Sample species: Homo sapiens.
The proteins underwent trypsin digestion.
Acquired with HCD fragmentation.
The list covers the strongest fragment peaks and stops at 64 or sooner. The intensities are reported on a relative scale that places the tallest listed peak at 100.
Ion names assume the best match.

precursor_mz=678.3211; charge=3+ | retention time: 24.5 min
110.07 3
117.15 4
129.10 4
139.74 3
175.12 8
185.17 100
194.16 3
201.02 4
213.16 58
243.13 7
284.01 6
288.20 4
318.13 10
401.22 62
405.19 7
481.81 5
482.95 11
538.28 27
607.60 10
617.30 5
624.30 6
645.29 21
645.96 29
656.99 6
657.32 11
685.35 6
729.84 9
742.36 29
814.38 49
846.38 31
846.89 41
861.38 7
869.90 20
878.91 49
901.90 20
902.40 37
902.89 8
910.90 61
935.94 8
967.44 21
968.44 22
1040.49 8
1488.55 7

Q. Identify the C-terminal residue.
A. That is arginine (R).

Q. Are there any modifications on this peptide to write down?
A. Yes, list oxidation on M9.

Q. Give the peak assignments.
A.
- y1 +R, 175.12
- y3 +PE, 401.22
- y4 +H, 538.28
- y5 +F, 685.35
- y6 +G, 742.36
- y14^2, 846.38
- y15^2 +E, 910.90
- y16^2 +L, 967.44
- y16^3, 645.29
- b2 +VL, 213.16
- y9-64, 1040.49
- y14-64^2, 814.38
- y15-64^2, 878.91
- y15-18^2, 901.90
- a2, 185.17
- precursor-64^3, 656.99
- internal LE, 243.13
- H immonium, 110.07
- precursor-64^3 13C, 657.32
- y14^2 13C, 846.89
- y15-18^2 13C, 902.40

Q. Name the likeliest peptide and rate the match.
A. VLESEQDKM[+15.9949]SQGFHPER (confident, 99%)